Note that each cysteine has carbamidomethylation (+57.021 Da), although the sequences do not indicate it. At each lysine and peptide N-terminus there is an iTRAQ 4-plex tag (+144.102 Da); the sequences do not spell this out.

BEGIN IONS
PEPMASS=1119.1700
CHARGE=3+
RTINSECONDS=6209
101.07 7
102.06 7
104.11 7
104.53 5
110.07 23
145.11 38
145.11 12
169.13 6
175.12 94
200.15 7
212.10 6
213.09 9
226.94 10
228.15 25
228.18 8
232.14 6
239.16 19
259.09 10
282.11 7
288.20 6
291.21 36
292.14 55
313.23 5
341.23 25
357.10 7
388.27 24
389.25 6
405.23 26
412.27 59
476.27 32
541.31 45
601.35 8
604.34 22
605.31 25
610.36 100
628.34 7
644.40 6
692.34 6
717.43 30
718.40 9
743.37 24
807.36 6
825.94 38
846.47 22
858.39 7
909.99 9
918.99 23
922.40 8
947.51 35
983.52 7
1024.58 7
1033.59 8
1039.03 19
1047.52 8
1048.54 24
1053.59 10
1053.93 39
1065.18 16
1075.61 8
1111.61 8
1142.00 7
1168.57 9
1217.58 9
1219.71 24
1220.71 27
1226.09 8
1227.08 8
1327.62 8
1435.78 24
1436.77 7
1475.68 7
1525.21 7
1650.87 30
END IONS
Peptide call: M(ox)LAESDDS(ph)GDEESVSQTDKTELQSTLR (prob. 80%); M(ox)LAESDDSGDEES(ph)VSQTDKTELQSTLR (prob. 15%)
Positional isomers that this scan does not fully resolve.
Protein match: Oxysterol-binding protein 1 (Osbp, Q3B7Z2) | Organism: Mus musculus | Precursor neutral mass: 3354.488 Da
Fragment annotation, taking the likeliest candidate:
610.36  y_9 2+
175.12  y_1
412.27  b_3-CH4SO
292.14  b_1
541.31  b_4-CH4SO
825.94  y_13 2+
145.11  cleaved tag
947.51  y_8
476.27  b_3
1650.87  y_13
717.43  y_6
1220.71  y_9 M+1
405.23  b_2
341.23  b_2-CH4SO
605.31  b_4
743.37  b_6-CH4SO
1435.78  y_11
1219.71  y_9
918.99  y_15 2+
604.34  y_5
846.47  y_7
1039.03  y_17-H2O 2+
259.09  internal EE
718.40  y_11 2+
1168.57  y_20-H3PO4 2+
909.99  y_15-H2O 2+
922.40  b_7
601.35  y_9-H2O 2+
1226.09  y_21-H3PO4 2+
102.06  imm. E
101.07  imm. Q
983.52  y_16 2+
628.34  b_5-CH4SO
288.20  y_2
807.36  b_6
692.34  b_5
389.25  y_3

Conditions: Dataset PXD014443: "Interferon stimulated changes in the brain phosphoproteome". Source organism: Mus musculus. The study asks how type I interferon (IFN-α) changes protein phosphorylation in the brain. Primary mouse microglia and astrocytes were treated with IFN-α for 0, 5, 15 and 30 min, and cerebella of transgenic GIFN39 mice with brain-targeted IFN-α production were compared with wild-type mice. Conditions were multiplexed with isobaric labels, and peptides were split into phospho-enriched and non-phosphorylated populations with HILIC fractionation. Cleavage enzyme: trypsin. Measurements were performed with Q Exactive as the instrument.